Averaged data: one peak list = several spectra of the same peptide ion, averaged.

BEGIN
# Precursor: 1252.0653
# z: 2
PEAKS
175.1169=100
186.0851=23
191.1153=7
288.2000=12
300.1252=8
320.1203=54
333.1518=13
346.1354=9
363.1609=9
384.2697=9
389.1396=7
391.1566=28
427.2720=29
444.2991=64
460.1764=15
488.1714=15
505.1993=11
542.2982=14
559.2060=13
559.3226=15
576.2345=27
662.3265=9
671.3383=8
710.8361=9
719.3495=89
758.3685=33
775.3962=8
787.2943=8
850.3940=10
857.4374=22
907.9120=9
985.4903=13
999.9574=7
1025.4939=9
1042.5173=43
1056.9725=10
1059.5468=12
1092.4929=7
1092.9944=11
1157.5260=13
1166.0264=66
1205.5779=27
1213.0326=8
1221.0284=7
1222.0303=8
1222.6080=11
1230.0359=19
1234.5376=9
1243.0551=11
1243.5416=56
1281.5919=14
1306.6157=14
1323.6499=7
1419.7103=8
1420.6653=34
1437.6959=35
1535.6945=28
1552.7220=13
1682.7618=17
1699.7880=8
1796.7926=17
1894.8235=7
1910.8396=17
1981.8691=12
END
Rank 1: GDFANANNFDNTYGQVSEDLRR
Reliability: very high, 99%
Modified residues: none; Monoisotopic mass: 2502.1160 Da; Protein's organism: Mus musculus
Ion assignments:
175.1169  y1
444.2991  y3
559.3226  y4
775.3962  y6
1059.5468  y9
1222.6080  y10
1323.6499  y11
662.3265  y11++
1437.6959  y12
719.3495  y12++
1552.7220  y13
1699.7880  y14
850.3940  y14++
999.9574  y17++
1056.9725  y18++
1092.4929  y19++
1166.0264  y20++
320.1203  b3
391.1566  b4
505.1993  b5
576.2345  b6
427.2720  y3-NH3
542.2982  y4-NH3
671.3383  y5-NH3
758.3685  y6-NH3
857.4374  y7-NH3
985.4903  y8-NH3
1042.5173  y9-NH3
1205.5779  y10-NH3
1306.6157  y11-NH3
1420.6653  y12-NH3
710.8361  y12-NH3++
1535.6945  y13-NH3
1682.7618  y14-NH3
1796.7926  y15-NH3
1910.8396  y16-NH3
1981.8691  y17-NH3
1157.5260  y20-NH3++
488.1714  b5-NH3
559.2060  b6-NH3
787.2943  b8-NH3
363.1609  a4
1243.0551  parent-H2O++
1243.5416  parent-NH3++
186.0851  internal AN
300.1252  internal NAN
333.1518  internal FAN
1092.9944  y19++ M+1

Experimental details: In terms of species, the sample is from Mus musculus. Fragmentation = HCD.